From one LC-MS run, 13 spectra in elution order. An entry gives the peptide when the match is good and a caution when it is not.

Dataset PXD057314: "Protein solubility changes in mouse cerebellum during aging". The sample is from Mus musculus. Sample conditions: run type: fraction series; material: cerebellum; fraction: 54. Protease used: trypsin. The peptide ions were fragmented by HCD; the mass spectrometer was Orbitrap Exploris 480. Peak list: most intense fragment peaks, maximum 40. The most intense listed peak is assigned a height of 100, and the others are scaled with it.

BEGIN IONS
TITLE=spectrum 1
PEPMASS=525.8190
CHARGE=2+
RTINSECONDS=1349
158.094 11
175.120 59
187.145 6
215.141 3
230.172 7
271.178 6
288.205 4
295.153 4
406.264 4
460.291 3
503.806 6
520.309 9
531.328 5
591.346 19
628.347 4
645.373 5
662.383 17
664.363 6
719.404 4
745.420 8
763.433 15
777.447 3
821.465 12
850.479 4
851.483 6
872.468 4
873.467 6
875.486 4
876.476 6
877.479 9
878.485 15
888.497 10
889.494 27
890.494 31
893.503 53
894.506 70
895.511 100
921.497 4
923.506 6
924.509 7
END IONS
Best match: (+304.21)-TNAATLR - 99%
Species: Mus musculus
Interpreted peaks: 158.094 y1-NH3, 175.120 y1, 271.178 y2-NH3, 288.205 y2, 406.264 b1, 460.291 y4, 520.309 b2, 531.328 y5, 591.346 b3, 628.347 y6-NH3, 645.373 y6, 662.383 b4, 745.420 b5-H2O, 763.433 b5

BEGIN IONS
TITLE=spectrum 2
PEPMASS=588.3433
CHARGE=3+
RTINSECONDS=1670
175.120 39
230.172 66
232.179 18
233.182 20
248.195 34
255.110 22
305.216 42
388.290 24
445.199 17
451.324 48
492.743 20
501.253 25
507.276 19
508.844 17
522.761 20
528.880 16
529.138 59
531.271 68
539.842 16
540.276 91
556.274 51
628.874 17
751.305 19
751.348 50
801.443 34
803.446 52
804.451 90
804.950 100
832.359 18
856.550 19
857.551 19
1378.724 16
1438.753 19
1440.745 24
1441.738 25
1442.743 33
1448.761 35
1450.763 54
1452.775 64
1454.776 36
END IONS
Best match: (+304.21)-SDEDK(+304.21)EK(+304.21) - 35%
Interpreted peaks: 305.216 intact tag, 451.324 y1, 507.276 b2, 628.874 y5++, 751.348 b4

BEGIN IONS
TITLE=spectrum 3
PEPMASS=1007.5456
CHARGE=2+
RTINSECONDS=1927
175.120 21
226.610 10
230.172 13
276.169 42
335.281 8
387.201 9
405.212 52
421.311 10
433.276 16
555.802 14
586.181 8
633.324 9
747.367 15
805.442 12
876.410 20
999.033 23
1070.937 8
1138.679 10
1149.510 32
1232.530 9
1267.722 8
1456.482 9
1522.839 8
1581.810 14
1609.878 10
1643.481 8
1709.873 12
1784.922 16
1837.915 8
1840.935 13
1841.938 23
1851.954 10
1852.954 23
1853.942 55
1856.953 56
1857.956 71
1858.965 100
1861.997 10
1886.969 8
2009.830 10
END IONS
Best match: (+304.21)-QK(+304.21)GSEENLDETR - 99%
Species: Mus musculus
Interpreted peaks: 175.120 y1, 276.169 y2, 387.201 y3-H2O, 405.212 y3, 433.276 b1, 633.324 y5, 747.367 y6, 805.442 b9++, 876.410 y7, 999.033 prec-NH3++, 1138.679 b5, 1149.510 y10, 1267.722 b6, 1581.810 y11, 1609.878 b9

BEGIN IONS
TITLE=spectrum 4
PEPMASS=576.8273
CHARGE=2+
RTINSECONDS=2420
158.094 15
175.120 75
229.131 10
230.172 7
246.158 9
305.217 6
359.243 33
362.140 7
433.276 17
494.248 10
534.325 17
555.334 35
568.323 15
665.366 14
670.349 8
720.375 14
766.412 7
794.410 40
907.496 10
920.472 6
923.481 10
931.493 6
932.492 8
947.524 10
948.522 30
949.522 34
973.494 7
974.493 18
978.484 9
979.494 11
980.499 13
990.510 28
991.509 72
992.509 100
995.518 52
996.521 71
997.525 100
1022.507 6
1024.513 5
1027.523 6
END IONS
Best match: (+304.21)-QTMELAR - 99%
Species: Mus musculus
Interpreted peaks: 158.094 y1-NH3, 175.120 y1, 229.131 y2-NH3, 246.158 y2, 305.217 intact tag, 359.243 y3, 362.140 TME internal, 433.276 b1, 534.325 b2, 665.366 b3, 720.375 y6, 766.412 a4, 794.410 b4, 907.496 b5

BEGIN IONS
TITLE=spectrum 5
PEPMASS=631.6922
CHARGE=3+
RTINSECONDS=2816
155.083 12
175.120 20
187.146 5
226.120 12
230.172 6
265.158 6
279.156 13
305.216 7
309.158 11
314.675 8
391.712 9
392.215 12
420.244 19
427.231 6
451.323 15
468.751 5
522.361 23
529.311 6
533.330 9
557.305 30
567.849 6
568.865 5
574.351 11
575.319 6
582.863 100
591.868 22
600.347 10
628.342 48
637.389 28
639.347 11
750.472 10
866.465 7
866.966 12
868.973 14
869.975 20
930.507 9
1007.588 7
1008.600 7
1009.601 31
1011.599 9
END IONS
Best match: (+304.21)-DHAPGATSTLDAK(+304.21) with an M+1 precursor - 90%
Interpreted peaks: 226.120 APG internal, 279.156 b2++, 305.216 intact tag, 314.675 b3++, 391.712 b5++, 392.215 b5++ iso1, 420.244 b1, 427.231 b6++, 451.323 y1, 468.751 b7-H2O++, 522.361 y2, 529.311 a2, 557.305 b2, 600.347 a3, 628.342 b3, 637.389 y3, 750.472 y4

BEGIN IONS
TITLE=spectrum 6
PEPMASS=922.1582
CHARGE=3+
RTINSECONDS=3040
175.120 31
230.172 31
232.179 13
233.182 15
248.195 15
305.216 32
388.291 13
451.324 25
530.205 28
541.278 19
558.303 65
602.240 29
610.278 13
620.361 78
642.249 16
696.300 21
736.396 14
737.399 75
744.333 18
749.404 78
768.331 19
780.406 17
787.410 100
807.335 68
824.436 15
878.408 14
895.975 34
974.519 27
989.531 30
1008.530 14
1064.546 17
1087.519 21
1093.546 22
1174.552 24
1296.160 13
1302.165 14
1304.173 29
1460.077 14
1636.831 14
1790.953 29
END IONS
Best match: (+304.21)-SLDEPQPSK(+304.21)SGQDASAPGTQR - 90%
Species: Mus musculus
Interpreted peaks: 175.120 y1, 305.216 intact tag, 541.278 y5-NH3, 558.303 y5, 620.361 b3, 749.404 b4, 787.410 y8, 895.975 y15++, 974.519 b6, 989.531 b13++, 1008.530 y17++, 1064.546 y18-NH3++, 1087.519 y11, 1174.552 y12, 1790.953 y15

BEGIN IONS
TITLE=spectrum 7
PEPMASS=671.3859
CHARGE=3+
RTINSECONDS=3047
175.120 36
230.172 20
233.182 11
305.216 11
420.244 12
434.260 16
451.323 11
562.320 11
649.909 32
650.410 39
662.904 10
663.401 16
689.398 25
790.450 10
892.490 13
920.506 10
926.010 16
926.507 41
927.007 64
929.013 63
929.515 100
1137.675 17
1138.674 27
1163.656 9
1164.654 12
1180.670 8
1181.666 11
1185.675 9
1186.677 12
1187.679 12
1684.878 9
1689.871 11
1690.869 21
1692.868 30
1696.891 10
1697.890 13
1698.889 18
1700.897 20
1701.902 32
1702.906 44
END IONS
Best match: (+304.21)-EQAEK(+304.21)EGSALSVR - 90%
Species: Mus musculus
Interpreted peaks: 175.120 y1, 305.216 intact tag, 434.260 b1, 562.320 b2, 689.398 y7

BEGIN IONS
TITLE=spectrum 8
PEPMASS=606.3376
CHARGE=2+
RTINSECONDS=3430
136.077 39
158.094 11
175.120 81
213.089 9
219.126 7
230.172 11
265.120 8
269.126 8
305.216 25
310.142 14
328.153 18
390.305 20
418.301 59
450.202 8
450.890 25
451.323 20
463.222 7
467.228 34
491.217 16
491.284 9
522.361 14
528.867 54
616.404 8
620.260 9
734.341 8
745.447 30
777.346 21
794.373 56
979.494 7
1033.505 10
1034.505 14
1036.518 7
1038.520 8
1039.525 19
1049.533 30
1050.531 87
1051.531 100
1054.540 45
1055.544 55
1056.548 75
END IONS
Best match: (+304.21)-LPTEYER - 98%
Species: Mus musculus
Interpreted peaks: 136.077 immonium Y, 158.094 y1-NH3, 175.120 y1, 305.216 intact tag, 310.142 PTE-H2O internal, 328.153 PTE internal, 390.305 a1, 418.301 b1, 450.202 y3-NH3, 467.228 y3, 491.217 PTEY internal, 616.404 b3, 620.260 PTEYE internal, 745.447 b4, 777.346 y6-NH3, 794.373 y6

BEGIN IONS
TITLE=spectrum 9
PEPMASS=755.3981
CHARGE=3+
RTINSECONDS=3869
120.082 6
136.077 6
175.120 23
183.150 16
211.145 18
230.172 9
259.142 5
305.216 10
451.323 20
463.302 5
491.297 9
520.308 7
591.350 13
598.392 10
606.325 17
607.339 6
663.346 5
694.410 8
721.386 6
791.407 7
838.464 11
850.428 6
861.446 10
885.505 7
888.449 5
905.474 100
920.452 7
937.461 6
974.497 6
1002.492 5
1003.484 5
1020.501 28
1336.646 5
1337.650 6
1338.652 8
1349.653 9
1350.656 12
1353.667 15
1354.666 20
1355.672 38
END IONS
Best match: (+304.21)-SQSNESAGSQVGTEFK(+304.21) - 90%
Species: Mus musculus
Interpreted peaks: 120.082 immonium F, 305.216 intact tag, 451.323 y1, 520.308 b2, 598.392 y2, 607.339 b3, 721.386 b4, 850.428 b5, 885.505 y5, 937.461 b6

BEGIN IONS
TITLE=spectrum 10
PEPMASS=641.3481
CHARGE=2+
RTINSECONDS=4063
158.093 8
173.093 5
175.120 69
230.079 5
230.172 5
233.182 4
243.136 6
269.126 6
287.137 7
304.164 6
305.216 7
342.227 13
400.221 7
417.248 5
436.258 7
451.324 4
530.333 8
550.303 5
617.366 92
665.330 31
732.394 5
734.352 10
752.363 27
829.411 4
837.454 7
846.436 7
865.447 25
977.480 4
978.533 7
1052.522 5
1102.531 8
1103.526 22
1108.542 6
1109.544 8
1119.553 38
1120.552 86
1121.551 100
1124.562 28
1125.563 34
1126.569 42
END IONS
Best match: (+304.21)-MNDSLLER - 99%
Species: Mus musculus
Interpreted peaks: 158.093 y1-NH3, 175.120 y1, 230.079 ND internal, 243.136 LE internal, 287.137 y2-NH3, 304.164 y2, 305.216 intact tag, 400.221 y3-NH3, 417.248 y3, 436.258 b1, 530.333 y4, 550.303 b2, 617.366 y5, 665.330 b3, 732.394 y6, 734.352 b4-H2O, 752.363 b4, 829.411 y7-NH3, 837.454 a5, 846.436 y7, 865.447 b5, 978.533 b6

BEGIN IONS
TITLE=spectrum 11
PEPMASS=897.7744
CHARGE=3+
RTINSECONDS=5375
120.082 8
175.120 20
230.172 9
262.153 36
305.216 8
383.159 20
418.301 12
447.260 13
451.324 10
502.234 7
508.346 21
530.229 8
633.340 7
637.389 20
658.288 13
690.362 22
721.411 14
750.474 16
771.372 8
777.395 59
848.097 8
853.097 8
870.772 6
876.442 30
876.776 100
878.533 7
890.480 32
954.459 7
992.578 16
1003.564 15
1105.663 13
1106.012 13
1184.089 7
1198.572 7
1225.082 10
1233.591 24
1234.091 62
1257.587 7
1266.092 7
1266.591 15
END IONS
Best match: (+304.21)-LSSEM(+15.99)NTSTVNSAREELMESR - 35%; else (+304.21)-LSSEMNTSTVNSAREELM(+15.99)ESR - 25%
These differ only in where the modification sits.
Interpreted peaks (top candidate): 175.120 y1, 262.153 y2, 305.216 intact tag, 418.301 b1, 721.411 b4

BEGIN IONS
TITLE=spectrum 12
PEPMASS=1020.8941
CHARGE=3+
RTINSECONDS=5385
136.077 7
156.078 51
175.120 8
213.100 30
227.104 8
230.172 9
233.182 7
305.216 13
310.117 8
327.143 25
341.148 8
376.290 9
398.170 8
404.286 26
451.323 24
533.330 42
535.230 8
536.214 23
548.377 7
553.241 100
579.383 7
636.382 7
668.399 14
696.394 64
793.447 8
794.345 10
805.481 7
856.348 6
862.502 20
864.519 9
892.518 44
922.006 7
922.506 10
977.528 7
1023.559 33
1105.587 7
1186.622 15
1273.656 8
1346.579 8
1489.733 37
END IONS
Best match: (+304.21)-GIREPVSVGALSEGEGLGADGPEQK(+304.21) - 90%
Species: Mus musculus
Interpreted peaks: 305.216 intact tag, 451.323 y1, 579.383 y2, 805.481 y4, 862.502 y5, 922.006 b16++, 922.506 b16++ iso1, 977.528 y6, 1105.587 y8

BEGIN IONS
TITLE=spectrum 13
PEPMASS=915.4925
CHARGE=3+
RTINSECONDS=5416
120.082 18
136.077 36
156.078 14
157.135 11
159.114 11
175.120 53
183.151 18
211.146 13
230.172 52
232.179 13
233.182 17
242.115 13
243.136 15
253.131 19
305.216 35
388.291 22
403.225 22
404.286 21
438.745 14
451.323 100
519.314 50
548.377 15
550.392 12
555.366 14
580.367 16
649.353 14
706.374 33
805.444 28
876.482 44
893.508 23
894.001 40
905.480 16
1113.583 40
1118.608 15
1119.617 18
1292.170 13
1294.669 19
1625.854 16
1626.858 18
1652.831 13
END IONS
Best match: (+304.21)-VDPTVENEETFMNRVEVK(+304.21) - 60%
Interpreted peaks: 120.082 immonium F, 305.216 intact tag, 404.286 b1, 451.323 y1, 519.314 b2, 550.392 y2, 1113.583 y16++